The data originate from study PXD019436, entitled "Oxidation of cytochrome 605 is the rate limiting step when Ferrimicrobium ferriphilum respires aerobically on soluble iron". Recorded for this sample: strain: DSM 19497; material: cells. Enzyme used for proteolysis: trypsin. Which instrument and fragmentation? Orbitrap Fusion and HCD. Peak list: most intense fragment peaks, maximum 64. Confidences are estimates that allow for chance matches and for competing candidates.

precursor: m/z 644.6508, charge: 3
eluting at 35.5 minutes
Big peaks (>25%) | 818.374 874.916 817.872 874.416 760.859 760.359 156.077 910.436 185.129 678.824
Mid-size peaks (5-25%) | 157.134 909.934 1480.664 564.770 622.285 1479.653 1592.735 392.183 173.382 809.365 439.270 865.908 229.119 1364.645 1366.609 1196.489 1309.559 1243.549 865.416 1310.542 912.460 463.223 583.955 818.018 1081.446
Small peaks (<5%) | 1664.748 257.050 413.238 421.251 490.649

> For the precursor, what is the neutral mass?
Multiplying (m/z − 1.00728) by 3 gives a neutral mass of 1930.931 Da.

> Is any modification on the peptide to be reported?
No, none.

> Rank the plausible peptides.
LAIDYLDTDSRDDLGIH
Match confidence: confident

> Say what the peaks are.
y1 (156.077), y4 (439.270), y8 (912.460), y10^2 (564.770), y11 (1243.549), y11^2 (622.285), y12^2 (678.824), y13^2 (760.359), y14^2 (817.872), y15^2 (874.416), y16^2 (909.934), b2 (185.129), b4 (413.238), y14-NH3^2 (809.365), y15-H2O^2 (865.416), y15-NH3^2 (865.908), a2 (157.134), internal ID (229.119), internal IDY (392.183), internal AIDY (463.223), y13^2+i (760.859), y14^2+i (818.374), y15^2+i (874.916), y16^2+i (910.436)